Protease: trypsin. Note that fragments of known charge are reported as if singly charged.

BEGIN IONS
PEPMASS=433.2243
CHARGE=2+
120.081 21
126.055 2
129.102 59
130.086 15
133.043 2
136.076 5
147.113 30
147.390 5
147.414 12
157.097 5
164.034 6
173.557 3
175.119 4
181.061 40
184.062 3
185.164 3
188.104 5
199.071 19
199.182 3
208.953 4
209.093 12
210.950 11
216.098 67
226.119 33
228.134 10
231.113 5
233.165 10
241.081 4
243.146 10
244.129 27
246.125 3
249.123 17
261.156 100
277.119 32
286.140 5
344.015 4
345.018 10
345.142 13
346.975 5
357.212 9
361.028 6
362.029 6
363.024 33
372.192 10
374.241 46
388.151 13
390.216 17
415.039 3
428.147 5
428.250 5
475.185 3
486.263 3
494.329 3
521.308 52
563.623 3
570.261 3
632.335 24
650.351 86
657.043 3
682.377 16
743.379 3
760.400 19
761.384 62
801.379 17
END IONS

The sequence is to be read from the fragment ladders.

The precursor has m/z 433.2243 and charge 2+, which gives a neutral mass of 864.434 Da.

y ladder, read from the C-terminal end, beginning with water plus a proton (19.018):
y1 147.113: +128.095 = K
y2 261.156: +114.043 = N
y3 374.241: +113.085 = L/I
y4 521.308: +147.067 = F
y5 650.351: +129.043 = E
Step from the last y ion to MH+: 215.09 = perhaps N + T, or Q + S (order unknown)

b series read N-terminus first; origin at a proton (1.007):
b2 216.098: +215.091 = perhaps N + T, or Q + S (order unknown)
b3 345.142: +129.044 = E

That gives (215.091 Da)EFLNK; these steps do not settle the rest. I and L are not distinguished.

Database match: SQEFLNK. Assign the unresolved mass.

Gap 215.091 -> SQ (215.091)
The whole peptide comes to 864.434 Da, against 864.434 measured.

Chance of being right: 0.99
Identified fragments: [(120.081, "imm F"), (129.102, "y1-H2O"), (130.086, "y1-NH3"), (147.113, "y1"), (188.104, "a2"), (199.071, "b2-NH3"), (216.098, "b2"), (228.134, "internal LN"), (243.146, "y2-H2O"), (244.129, "y2-NH3"), (249.123, "internal EF-CO"), (261.156, "y2"), (277.119, "internal EF"), (345.142, "b3"), (357.212, "y3-NH3"), (374.241, "y3"), (475.185, "b4-NH3"), (521.308, "y4"), (632.335, "y5-H2O"), (650.351, "y5"), (760.400, "y6-H2O"), (761.384, "y6-NH3")]